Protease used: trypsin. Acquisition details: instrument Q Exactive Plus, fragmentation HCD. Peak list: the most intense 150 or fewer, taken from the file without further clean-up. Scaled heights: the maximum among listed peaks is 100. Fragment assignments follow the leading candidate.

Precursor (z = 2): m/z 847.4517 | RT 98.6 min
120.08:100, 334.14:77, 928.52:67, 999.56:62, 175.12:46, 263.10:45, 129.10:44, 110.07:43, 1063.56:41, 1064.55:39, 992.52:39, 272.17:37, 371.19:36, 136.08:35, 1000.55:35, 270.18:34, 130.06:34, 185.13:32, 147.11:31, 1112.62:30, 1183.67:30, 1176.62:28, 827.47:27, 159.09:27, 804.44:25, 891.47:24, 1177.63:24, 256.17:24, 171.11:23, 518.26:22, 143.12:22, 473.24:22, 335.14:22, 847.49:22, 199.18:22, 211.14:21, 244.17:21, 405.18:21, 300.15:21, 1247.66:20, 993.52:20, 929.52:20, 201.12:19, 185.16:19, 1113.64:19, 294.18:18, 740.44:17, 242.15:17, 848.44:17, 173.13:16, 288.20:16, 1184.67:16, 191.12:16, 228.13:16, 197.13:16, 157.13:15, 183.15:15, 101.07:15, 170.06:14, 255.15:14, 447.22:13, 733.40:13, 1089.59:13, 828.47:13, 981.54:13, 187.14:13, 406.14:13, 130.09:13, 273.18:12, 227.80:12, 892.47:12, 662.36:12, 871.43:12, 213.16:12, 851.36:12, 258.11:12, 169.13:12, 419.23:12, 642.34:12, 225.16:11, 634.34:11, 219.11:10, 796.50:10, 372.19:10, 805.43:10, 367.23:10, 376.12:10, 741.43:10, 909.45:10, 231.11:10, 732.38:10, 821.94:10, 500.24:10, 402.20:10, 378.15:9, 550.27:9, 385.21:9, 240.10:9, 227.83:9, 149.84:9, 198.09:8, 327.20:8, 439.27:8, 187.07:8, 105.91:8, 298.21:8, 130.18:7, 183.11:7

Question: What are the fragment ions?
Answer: 120.08 = imm F; 175.12 = y1+; 256.17 = internal-ALA; 263.10 = b2+; 288.20 = y2+; 298.21 = internal-LAL; 300.15 = internal-DAL; 334.14 = b3+; 335.14 = b3+ iso1; 371.19 = internal-DALA; 372.19 = internal-DALA iso1; 385.21 = y3-NH3+; 419.23 = a4+; 447.22 = b4+; 518.26 = b5+; 662.36 = y5+; 733.40 = y6+; 740.44 = y7-CH4SO+; 804.44 = y7+; 827.47 = y8-CH4SO+; 828.47 = y8-CH4SO+ iso1; 891.47 = y8+; 892.47 = y8+ iso1; 928.52 = y9-CH4SO+; 929.52 = y9-CH4SO+ iso1; 992.52 = y9+; 993.52 = y9+ iso1; 999.56 = y10-CH4SO+; 1063.56 = y10+

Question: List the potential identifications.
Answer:
1) FDALALATSAALM(+15.99)NIR, 99%

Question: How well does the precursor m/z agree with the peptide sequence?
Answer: Compared with the calculated m/z (847.4507), the error amounts to +1.2 ppm.

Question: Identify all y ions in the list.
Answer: y1, y2, y5, y6, y7, y8, y9 and y10.

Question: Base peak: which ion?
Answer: The ion imm F accounts for m/z 120.08: the immonium ion of phenylalanine.